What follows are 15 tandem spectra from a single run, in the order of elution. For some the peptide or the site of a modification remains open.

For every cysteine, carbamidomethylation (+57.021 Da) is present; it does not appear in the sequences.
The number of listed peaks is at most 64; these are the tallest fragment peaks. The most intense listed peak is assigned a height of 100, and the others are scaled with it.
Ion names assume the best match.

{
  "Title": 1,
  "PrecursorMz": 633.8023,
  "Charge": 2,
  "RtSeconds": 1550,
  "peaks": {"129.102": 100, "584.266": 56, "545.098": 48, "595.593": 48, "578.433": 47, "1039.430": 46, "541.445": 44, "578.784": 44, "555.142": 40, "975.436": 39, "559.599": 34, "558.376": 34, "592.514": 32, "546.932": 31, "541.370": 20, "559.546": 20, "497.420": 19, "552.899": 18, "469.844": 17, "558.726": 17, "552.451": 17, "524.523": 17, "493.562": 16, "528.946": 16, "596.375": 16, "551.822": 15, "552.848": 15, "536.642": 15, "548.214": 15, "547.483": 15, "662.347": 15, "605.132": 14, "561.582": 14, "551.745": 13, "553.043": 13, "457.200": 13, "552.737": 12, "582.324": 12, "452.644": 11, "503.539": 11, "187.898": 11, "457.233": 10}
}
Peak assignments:
1039.430 y9
129.102 y1-H2O
975.436 y9-CH4SO
551.745 b10-H2O++
First choice: KVGM(ox)SSEQQEK 60%

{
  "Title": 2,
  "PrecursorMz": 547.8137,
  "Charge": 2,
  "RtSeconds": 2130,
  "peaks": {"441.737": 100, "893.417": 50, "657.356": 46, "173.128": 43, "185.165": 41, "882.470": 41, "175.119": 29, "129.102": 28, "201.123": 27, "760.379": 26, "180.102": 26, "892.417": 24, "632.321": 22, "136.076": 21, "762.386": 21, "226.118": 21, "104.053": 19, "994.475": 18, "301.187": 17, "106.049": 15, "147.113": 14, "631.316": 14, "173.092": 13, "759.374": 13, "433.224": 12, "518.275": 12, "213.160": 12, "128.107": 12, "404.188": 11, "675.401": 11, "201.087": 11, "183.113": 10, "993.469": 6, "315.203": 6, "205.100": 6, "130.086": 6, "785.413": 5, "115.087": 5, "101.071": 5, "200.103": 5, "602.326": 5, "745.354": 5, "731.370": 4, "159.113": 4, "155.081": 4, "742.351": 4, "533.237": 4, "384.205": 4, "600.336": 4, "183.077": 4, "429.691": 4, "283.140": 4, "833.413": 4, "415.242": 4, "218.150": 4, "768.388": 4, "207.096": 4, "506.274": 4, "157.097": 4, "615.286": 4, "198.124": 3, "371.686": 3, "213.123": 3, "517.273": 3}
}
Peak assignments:
147.113 y1 +K
218.150 y2 +A
315.203 y3 +P
600.336 y6 +PST
657.356 y7 +G
785.413 y8 +Q
882.470 y9 +P
441.737 y9++
213.160 b2 +VL
129.102 y1-H2O
130.086 y1-NH3
201.123 y2-NH3
768.388 y8-NH3
384.205 y8-H2O++
433.224 y9-NH3++
185.165 a2
283.140 int PQG
101.071 Imm-Q
First choice: VLPQGPSTPAK 99%
Theoretical neutral mass: 1093.6132 Da; Intensity explained: 39%; Bond coverage: 7 of 10; Source protein: Codanin-1 (Cdan1, Q8CC12); Organism: Mus musculus

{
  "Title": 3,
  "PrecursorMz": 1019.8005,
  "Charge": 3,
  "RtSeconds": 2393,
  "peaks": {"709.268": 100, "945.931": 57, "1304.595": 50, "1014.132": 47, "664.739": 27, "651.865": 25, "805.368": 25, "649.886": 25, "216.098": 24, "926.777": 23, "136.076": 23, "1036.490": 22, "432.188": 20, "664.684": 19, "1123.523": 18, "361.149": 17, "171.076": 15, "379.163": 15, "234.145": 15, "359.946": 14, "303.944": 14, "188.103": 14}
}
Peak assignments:
234.145 y2 +SK
1036.490 y10
1123.523 y11 +S
805.368 y16++
945.931 y19++ +PPS
1304.595 y26++
216.098 b2 +QS
379.163 b3 +Y
361.149 b3-H2O
432.188 b4-H2O
188.103 a2
1014.132 precursor-NH3+++
136.076 Imm-Y
First choice: QSYAPAPHPM(ox)APPSPSTNSSSNSSGEQLSK 90%
Theoretical neutral mass: 3056.3782 Da; Intensity explained: 57%; Bond coverage: 8 of 29; Source protein: RNA-binding motif, single-stranded-interacting protein 3 (Rbms3, Q8BWL5); Organism: Mus musculus

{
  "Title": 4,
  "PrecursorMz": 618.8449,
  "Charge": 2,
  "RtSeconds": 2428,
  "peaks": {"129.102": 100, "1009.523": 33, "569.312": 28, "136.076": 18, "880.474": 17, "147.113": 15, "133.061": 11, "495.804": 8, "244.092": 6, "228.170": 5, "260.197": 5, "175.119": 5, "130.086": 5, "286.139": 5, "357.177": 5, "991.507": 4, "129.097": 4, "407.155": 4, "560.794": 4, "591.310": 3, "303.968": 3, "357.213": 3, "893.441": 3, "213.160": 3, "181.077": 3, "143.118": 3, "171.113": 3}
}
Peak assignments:
147.113 y1 +K
260.197 y2 +L
880.474 y7
1009.523 y8 +E
569.312 y9++ +K
228.170 b2 +VK
357.213 b3 +E
129.102 y1-H2O
130.086 y1-NH3
991.507 y8-H2O
560.794 y9-NH3++
136.076 Imm-Y
First choice: VKESEIQYLK 90%
Theoretical neutral mass: 1235.6762 Da; Intensity explained: 77%; Bond coverage: 5 of 9

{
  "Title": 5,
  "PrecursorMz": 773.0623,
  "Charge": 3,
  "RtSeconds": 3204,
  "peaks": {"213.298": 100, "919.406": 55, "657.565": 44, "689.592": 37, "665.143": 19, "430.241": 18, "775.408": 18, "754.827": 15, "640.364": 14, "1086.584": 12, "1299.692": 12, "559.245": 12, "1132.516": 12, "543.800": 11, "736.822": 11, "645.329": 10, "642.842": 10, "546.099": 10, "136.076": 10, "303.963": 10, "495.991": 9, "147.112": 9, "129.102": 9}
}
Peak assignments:
430.241 y4
645.329 y6 +TN
919.406 y8 +NC
1132.516 y10 +NV
775.408 b7
1086.584 b10 +PIT
543.800 b10++
136.076 Imm-Y
First choice: YLRPSASPITVNVNCTNPGTR 90%
Theoretical neutral mass: 2316.1645 Da; Intensity explained: 31%; Bond coverage: 6 of 20; Source protein: TRPM8 channel-associated factor 1 (Tcaf1, Q8BNE1); Organism: Mus musculus

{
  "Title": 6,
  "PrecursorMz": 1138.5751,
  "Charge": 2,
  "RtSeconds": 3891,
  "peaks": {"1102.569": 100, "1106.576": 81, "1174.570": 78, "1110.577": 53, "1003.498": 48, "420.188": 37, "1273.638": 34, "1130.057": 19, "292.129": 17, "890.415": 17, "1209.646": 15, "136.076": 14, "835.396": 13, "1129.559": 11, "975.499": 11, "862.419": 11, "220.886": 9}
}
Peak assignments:
835.396 y7
1174.570 y10 +PLE
1273.638 y11 +V
292.129 b2 +YQ
420.188 b3 +Q
890.415 b7
1003.498 b8 +I
1102.569 b9 +V
1110.577 y10-CH4SO
1209.646 y11-CH4SO
862.419 a7
975.499 a8
1106.576 precursor-CH4SO++
1129.559 precursor-H2O++
1130.057 precursor-NH3++
136.076 Imm-Y
First choice: YQQVFSHIVPLEGQEM(ox)QVK 90%
Theoretical neutral mass: 2275.1307 Da; Intensity explained: 98%; Bond coverage: 6 of 18; Source protein: Zinc finger CCHC domain-containing protein 8 (Zcchc8, Q9CYA6); Organism: Mus musculus

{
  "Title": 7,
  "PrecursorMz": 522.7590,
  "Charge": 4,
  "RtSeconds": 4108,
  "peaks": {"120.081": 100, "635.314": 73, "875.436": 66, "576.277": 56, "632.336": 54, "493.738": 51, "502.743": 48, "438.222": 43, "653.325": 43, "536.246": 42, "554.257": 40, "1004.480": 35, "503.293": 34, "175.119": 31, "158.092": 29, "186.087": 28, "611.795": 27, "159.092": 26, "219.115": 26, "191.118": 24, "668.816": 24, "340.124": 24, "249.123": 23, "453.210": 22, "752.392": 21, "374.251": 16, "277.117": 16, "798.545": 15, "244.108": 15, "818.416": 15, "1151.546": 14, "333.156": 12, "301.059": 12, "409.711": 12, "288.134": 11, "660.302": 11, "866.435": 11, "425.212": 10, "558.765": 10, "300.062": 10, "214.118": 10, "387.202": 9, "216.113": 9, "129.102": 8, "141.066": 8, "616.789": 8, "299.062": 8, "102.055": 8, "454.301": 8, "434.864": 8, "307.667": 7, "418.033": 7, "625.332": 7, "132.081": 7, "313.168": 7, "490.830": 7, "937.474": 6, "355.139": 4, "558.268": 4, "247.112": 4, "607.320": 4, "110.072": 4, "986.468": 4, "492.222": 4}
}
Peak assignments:
175.119 y1 +R
374.251 y3 +AK
503.293 y4 +E
632.336 y5 +E
818.416 y6 +W
409.711 y6++
875.436 y7 +G
438.222 y7++
1004.480 y8 +E
502.743 y8++
1151.546 y9 +F
576.277 y9++
611.795 y10++ +A
668.816 y11++ +N
340.124 b3 +SDH
453.210 b4 +L
554.257 b5 +T
653.325 b6 +V
752.392 b7 +V
866.435 b8 +N
937.474 b9 +A
158.092 y1-NH3
307.667 y5-H2O++
986.468 y8-H2O
493.738 y8-H2O++
660.302 y11-NH3++
536.246 b5-H2O
635.314 b6-H2O
425.212 b8-NH3++
625.332 a6
186.087 int NA
214.118 int VN
216.113 int GW-CO
244.108 int GW
249.123 int FE-CO
277.117 int FE
333.156 int NAF
102.055 Imm-E
110.072 Imm-H
120.081 Imm-F
159.092 Imm-W
First choice: SDHLTVVNAFEGWEEAKR 99%
Theoretical neutral mass: 2087.0072 Da; Intensity explained: 84%; Bond coverage: 14 of 17; Source protein: ATP-dependent DNA/RNA helicase DHX36 (Dhx36, Q8VHK9); Organism: Mus musculus

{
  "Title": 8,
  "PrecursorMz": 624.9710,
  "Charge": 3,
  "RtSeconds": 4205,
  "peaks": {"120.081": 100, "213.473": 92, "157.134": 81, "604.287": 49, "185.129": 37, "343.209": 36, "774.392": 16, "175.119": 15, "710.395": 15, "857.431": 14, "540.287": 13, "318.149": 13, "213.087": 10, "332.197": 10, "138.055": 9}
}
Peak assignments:
175.119 y1 +R
343.209 y3 +PA
604.287 y5 +NM(ox)
774.392 y7 +GI
185.129 b2 +AL
332.197 b3 +F
540.287 y5-CH4SO
710.395 y7-CH4SO
857.431 y8-CH4SO
157.134 a2
318.149 int M(ox)GI
120.081 Imm-F
First choice: ALFATETFAM(ox)GINM(ox)PAR 90%
Theoretical neutral mass: 1871.8910 Da; Intensity explained: 78%; Bond coverage: 6 of 16

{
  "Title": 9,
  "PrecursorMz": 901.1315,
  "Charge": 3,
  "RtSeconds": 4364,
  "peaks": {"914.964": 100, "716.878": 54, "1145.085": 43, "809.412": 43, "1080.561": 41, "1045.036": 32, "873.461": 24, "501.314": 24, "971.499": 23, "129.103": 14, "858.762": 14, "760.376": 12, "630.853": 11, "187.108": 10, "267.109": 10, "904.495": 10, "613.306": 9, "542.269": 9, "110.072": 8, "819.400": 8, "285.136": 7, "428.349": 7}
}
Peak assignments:
501.314 y5
630.853 y11++
716.878 y13++ +GD
914.964 y17++
971.499 y18++ +I
1045.036 y19++ +F
1080.561 y20++ +A
1145.085 y21++ +E
542.269 b4
613.306 b5 +A
760.376 b6 +F
873.461 b7 +I
267.109 int HE
285.136 int FH
110.072 Imm-H
First choice: KFHEAFIPSPDGDRDIFIDGVVAR 90%
Theoretical neutral mass: 2700.3660 Da; Intensity explained: 80%; Bond coverage: 8 of 23; Source protein: DIS3-like exonuclease 2 (Dis3l2, Q8CI75); Organism: Mus musculus

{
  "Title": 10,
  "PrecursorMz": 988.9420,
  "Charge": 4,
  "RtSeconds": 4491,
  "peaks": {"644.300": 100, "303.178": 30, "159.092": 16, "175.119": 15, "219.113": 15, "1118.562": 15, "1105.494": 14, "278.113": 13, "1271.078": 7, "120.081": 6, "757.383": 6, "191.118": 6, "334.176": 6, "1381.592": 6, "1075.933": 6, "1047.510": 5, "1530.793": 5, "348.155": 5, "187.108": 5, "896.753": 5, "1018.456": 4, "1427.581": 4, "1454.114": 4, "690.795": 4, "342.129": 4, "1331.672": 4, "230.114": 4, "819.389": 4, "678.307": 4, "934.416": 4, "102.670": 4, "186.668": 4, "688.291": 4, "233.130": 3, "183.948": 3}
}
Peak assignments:
175.119 y1 +R
303.178 y2 +Q
644.300 y5 +PED
757.383 y6 +I
1018.456 y8 +NM(ox)
1105.494 y9 +S
690.795 y11++ +M(ox)Q
219.113 b2 +AF
348.155 b3 +E
819.389 b7
934.416 b8 +D
688.291 b6-H2O
191.118 a2
230.114 int TQ
342.129 int PED
120.081 Imm-F
159.092 Imm-W
First choice: AFEETQIDIPGGGSHGGSSMSLWEVM(ox)QSNM(ox)IPEDQR 65% / AFEETQIDIPGGGSHGGSSM(ox)SLWEVMQSNM(ox)IPEDQR 20%
Localization is not certain.
Source protein: Plectin (Plec, Q9QXS1); Organism: Mus musculus

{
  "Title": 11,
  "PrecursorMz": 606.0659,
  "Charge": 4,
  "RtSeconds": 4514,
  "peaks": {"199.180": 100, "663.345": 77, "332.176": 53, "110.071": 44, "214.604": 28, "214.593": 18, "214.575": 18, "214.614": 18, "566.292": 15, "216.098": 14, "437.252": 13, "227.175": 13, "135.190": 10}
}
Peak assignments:
437.252 y3 +VYR
566.292 y4 +E
663.345 y5 +P
332.176 y5++
227.175 b2 +LL
199.180 a2
110.071 Imm-H
First choice: LLGTSADVDIHHLASLDPEVYR 60%

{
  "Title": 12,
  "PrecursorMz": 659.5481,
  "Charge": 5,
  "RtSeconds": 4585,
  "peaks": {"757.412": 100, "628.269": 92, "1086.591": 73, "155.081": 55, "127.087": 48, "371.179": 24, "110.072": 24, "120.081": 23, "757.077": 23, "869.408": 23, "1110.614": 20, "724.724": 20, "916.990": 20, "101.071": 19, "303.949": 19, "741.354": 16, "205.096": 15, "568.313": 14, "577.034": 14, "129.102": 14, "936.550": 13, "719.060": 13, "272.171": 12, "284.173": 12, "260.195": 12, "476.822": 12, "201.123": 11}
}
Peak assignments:
284.173 y2 +HK
936.550 y8
1110.614 y10 +SS
916.990 y17++
1086.591 y20++ +PEL
724.724 y20+++
757.077 y21+++ +P
628.269 b6
741.354 b7 +I
371.179 b7++
869.408 b8 +Q
129.102 y1-H2O
205.096 b4-H2O++
127.087 int GP-CO
155.081 int GP
201.123 int IS
101.071 Imm-Q
110.072 Imm-H
First choice: HTSTSNIQVGPPELTAISNHVSSPLELSIHK 90%
Theoretical neutral mass: 3292.7052 Da; Intensity explained: 71%; Bond coverage: 9 of 30

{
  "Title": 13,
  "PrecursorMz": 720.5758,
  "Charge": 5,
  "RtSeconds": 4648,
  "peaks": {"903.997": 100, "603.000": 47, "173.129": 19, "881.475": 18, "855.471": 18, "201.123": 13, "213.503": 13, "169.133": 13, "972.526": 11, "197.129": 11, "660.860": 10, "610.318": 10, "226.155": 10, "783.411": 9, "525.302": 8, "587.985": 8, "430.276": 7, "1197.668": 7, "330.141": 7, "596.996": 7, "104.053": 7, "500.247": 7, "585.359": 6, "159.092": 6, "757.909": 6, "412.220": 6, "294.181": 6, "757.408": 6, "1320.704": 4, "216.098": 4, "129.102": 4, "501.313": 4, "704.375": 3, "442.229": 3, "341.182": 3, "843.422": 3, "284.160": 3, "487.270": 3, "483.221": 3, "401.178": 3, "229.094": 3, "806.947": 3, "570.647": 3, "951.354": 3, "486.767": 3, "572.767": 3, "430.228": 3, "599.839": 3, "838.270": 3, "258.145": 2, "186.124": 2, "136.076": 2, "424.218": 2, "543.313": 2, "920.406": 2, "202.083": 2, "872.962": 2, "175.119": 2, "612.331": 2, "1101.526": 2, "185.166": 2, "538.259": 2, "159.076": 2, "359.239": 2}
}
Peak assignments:
175.119 y1 +R
359.239 y3 +IA
430.276 y4 +A
501.313 y5 +A
972.526 y9
486.767 y9++
1197.668 y11 +PK
757.408 y15++
806.947 y16++ +V
855.471 y17++ +P
570.647 y17+++
903.997 y18++ +P
603.000 y18+++
201.123 b2 +TV
258.145 b3 +G
430.228 b5 +TA
543.313 b6 +L
341.182 b4-H2O
412.220 b5-H2O
525.302 b6-H2O
612.331 b7-H2O
843.422 b10-H2O
173.129 a2
159.076 int GT
169.133 int VP-CO
197.129 int VP
216.098 int TN
226.155 int PK
229.094 int NN
284.160 int PVS
294.181 int VPP
330.141 int TNN
401.178 int ATNN
442.229 int PVSSA
104.053 Imm-M
159.092 Imm-W
487.270 y9++ isotope
757.909 y15++ isotope
First choice: TVGTALSSSGMTSIATNNVPPVSSAAPKPTSWAAIAR 90%
Theoretical neutral mass: 3597.8461 Da; Intensity explained: 73%; Bond coverage: 14 of 36; Source protein: YTH domain-containing family protein 3 (Ythdf3, Q8BYK6); Organism: Mus musculus

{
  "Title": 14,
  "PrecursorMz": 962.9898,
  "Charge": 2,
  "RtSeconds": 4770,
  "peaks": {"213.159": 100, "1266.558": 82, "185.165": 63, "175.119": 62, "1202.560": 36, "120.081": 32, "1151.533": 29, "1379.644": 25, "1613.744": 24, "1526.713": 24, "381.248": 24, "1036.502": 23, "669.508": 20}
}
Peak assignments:
175.119 y1 +R
1036.502 y9
1151.533 y10 +D
1266.558 y11 +D
1379.644 y12 +L
1526.713 y13 +F
1613.744 y14 +S
213.159 b2 +IV
1202.560 y11-CH4SO
381.248 b4-H2O
185.165 a2
120.081 Imm-F
First choice: IVVSFLDDGSNM(ox)TELIR 99%
Theoretical neutral mass: 1923.9612 Da; Intensity explained: 96%; Bond coverage: 8 of 16; Source protein: RNA-binding protein 45 (Rbm45, Q8BHN5); Organism: Mus musculus

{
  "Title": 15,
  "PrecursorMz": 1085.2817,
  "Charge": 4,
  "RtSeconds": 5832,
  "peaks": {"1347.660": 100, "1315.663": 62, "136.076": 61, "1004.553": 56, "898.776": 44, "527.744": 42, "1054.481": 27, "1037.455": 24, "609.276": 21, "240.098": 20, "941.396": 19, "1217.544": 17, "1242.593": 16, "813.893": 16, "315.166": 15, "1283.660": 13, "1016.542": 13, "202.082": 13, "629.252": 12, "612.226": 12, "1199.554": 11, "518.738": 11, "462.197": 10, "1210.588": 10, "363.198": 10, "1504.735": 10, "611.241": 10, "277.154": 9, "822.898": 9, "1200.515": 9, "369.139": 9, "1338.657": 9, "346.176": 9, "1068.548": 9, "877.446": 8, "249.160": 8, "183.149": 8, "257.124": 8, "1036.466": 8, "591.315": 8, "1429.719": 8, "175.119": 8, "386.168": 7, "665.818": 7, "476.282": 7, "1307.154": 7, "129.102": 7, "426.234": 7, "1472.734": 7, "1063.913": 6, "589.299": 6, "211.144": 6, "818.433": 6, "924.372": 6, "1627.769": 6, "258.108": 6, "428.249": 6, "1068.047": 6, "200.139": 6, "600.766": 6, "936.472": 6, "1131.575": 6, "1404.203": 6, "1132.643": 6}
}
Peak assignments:
175.119 y1 +R
363.198 y3 +ST
476.282 y4 +I
1004.553 y9
1132.643 y10 +K
818.433 y14++
1068.047 y18++
1242.593 y21++ +SM(ox)D
1347.660 y23++ +PL
898.776 y23+++
1404.203 y24++ +L
936.472 y24+++
1504.735 y26++ +SN
257.124 b2 +QQ
386.168 b3 +E
629.252 b5 +QD
941.396 b8 +PTN
1054.481 b9 +L
1217.544 b10 +Y
346.176 y3-NH3
1210.588 y21-CH4SO++
1315.663 y23-CH4SO++
1338.657 y23-H2O++
1472.734 y26-CH4SO++
240.098 b2-NH3
369.139 b3-NH3
611.241 b5-H2O
612.226 b5-NH3
924.372 b8-NH3
1036.466 b9-H2O
1037.455 b9-NH3
1200.515 b10-NH3
1627.769 b14-NH3
183.149 int LP-CO
202.082 int SN
211.144 int LP
249.160 int LY-CO
258.108 int QE
277.154 int LY
315.166 int ISN
426.234 int PTNL
428.249 int ISNL
589.299 int PTNLY
136.076 Imm-Y
1068.548 y18++ isotope
First choice: QQEQDPTNLYISNLPLSM(ox)DEQELENM(ox)LKPFGQVISTR 90%
Theoretical neutral mass: 4337.0832 Da; Intensity explained: 77%; Bond coverage: 17 of 36; Source protein: RNA-binding motif, single-stranded-interacting protein 1 (Rbms1, Q91W59); Organism: Mus musculus

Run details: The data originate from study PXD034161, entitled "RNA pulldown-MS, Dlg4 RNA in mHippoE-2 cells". The sample material stems from Mus musculus. Sample details: strain: mHippoE-2; material: hippocampal cell line lysate; extract: RNA pulldown, streptavidin-agarose, biotin elution. The sample was digested using trypsin. For these measurements the instrument was Q Exactive HF.